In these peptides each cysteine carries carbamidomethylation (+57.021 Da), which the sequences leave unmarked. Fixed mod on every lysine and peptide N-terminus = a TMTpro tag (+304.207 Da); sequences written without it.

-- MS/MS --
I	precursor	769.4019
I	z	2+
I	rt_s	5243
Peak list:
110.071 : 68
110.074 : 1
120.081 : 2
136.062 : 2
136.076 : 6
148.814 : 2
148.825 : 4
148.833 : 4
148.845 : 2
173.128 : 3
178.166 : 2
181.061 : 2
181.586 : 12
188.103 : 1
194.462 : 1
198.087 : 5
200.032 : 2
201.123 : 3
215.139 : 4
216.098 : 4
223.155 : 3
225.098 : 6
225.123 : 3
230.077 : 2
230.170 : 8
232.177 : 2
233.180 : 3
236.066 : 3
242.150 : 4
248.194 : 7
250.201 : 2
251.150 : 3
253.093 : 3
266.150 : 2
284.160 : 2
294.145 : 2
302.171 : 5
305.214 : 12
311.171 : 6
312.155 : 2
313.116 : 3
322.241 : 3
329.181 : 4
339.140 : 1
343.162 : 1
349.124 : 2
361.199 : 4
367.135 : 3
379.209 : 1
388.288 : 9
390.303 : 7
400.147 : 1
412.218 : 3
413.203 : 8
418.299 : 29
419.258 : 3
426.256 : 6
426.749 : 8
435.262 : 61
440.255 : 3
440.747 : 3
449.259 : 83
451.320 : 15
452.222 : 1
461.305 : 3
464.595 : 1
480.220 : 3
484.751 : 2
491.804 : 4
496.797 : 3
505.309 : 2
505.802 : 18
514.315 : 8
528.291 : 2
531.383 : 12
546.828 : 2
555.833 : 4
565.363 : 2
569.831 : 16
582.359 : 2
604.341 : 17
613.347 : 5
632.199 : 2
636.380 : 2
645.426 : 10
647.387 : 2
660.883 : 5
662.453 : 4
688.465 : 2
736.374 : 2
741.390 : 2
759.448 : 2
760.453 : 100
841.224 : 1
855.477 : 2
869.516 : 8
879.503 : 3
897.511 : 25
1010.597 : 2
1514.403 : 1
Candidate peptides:
* IINDHIQS[+79.9663]LT: 80%
* IINDHIQSLT[+79.9663]: 20%
Positional isomers that this scan does not fully resolve.
Protein match: PPPDE peptidase domain-containing protein, putative (PF3D7_1217900, Q8I5M9)
Position in protein: 474-483
Protein's organism: Plasmodium falciparum
Ion assignments under the best match: 400.15 y3, 418.30 b1, 531.38 b2, 645.43 b3, 760.45 b4, 897.51 b5, 449.26 b5++, 1010.60 b6, 505.80 b6++, 569.83 b7++, 215.14 y2-H2O, 302.17 y3-H3PO4, 879.50 b5-H2O, 440.26 b5-H2O++, 440.75 b5-NH3++, 496.80 b6-H2O++, 604.34 b8-H3PO4++, 660.88 b9-H3PO4++, 390.30 a1, 869.52 a5, 223.16 HI-CO internal, 225.10 DH-CO internal, 230.08 ND internal, 242.15 IQ internal, 251.15 HI internal, 253.09 DH internal, 343.16 IND internal, 367.14 NDH internal, 379.21 HIQ internal, 480.22 INDH internal, 110.07 Imm-H, 305.21 intact tag

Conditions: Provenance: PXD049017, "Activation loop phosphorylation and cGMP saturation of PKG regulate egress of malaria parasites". Species: Plasmodium falciparum 3D7. Recorded for this sample: strain: 3D7; material: schizonts; treatment: compound 2 for 2 h then washout for 15 min; extract: phosphopeptides (SMOAC TiO2 and Fe-NTA), high pH reversed-phase fraction; tmt mix: PKG-GFP control, pkg T695A and pkg T695E lines (rapamycin treated), 3 biological x 2 technical replicates; fraction: 4. Enzyme: trypsin. For these measurements the instrument was Orbitrap Eclipse and fragmentation was done by HCD.